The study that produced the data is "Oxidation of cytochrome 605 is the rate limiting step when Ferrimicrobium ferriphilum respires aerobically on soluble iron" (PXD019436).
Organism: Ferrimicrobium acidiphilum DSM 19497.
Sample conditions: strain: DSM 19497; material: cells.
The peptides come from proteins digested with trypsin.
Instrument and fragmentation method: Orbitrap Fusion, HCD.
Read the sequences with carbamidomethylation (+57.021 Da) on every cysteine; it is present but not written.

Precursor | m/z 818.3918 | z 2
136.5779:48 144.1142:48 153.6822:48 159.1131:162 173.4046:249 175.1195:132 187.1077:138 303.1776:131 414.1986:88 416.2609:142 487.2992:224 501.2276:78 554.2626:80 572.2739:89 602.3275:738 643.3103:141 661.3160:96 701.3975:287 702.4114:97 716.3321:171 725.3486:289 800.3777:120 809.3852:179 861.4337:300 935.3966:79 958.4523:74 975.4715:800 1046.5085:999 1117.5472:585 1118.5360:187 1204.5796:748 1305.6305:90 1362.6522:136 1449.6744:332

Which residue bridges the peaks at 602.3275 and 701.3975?
The step is 99.0700; valine (V) has residue mass 99.0684 and matches it.

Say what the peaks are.
175.12 [y1], 303.18 [y2], 416.26 [y3], 487.30 [y4], 602.33 [y5], 701.40 [y6], 861.43 [y7], 975.47 [y8], 1046.51 [y9], 1117.55 [y10], 1204.58 [y11], 1305.63 [y12], 1362.65 [y13], 1449.67 [y14], 725.35 [y14^2+], 187.11 [b2], 661.32 [b8], 935.40 [b10], 958.45 [y8-NH3], 716.33 [y14-H2O^2+], 414.20 [b5-H2O], 501.23 [b6-H2O], 572.27 [b7-H2O], 643.31 [b8-H2O], 159.11 [a2], 809.39 [p-H2O^2+]

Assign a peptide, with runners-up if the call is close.
SVSGTSAANCVN[+0.9840]ALQR
Confidence: 99%
Alternatives: none close

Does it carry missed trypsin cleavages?
None were missed.

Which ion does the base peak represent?
m/z 1046.5085: y9, the last 9 residues (ANCVNALQR), charge 1+.

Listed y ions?
y1, y2, y3, y4, y5, y6, y7, y8, y9, y10, y11, y12, y13 and y14.

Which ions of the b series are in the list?
b2, b8 and b10.